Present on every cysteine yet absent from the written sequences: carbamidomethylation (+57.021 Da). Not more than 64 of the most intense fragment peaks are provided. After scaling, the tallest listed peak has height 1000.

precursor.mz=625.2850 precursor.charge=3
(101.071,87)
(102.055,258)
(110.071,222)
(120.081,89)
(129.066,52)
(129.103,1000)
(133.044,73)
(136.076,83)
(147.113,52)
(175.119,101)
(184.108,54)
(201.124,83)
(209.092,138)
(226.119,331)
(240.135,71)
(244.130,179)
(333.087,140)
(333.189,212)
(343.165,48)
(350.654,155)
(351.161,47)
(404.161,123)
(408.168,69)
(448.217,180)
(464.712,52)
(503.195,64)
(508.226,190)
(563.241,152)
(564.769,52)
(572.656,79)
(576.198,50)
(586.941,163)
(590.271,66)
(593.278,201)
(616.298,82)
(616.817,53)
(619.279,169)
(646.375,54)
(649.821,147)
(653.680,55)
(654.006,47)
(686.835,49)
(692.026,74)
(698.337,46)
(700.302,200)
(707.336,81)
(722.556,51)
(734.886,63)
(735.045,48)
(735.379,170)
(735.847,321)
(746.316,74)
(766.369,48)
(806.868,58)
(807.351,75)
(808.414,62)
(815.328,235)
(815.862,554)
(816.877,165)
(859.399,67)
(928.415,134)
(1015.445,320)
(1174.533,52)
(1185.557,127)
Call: DKCGDIGISIDHDDGTR
Probability: 99%
Chemical formula: C74H120N24O31S | Calculated monoisotopic mass: 1872.8272 Da | Precursor mass error: +3.2 ppm | Matched intensity: 62% | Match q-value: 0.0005 | Observed mass: 1872.833 Da | Peptide ends: one end was not made by the enzyme | Stretches of unproven order: G15-T16
Fragment assignments:
110.071 → imm. H
133.044 → imm. C(cam)
175.119 → y1
201.124 → internal IS
226.119 → b2-18
244.130 → b2
333.087 → internal CGD
333.189 → y3
343.165 → internal GDIG
350.654 → y6^2+
404.161 → b3
408.168 → y7^2+
448.217 → y4
464.712 → y8^2+
508.226 → y9^2+
563.241 → y5
564.769 → y10^2+
586.941 → y16^3+
593.278 → y11^2+
619.279 → precursor-18^3+
649.821 → y12^2+
698.337 → y13-18^2+
700.302 → y6
707.336 → y13^2+
735.847 → y14^2+
746.316 → b7
807.351 → y15-17^2+
815.328 → y7
815.862 → y15^2+
859.399 → b8
928.415 → y8
1015.445 → y9
1174.533 → b11
1185.557 → y11

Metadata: Experimental condition: material: tempeh; extract: SDS lysate, S-Trap tryptic peptides. Digested with trypsin. Instrument and fragmentation method: Orbitrap Exploris 480, HCD.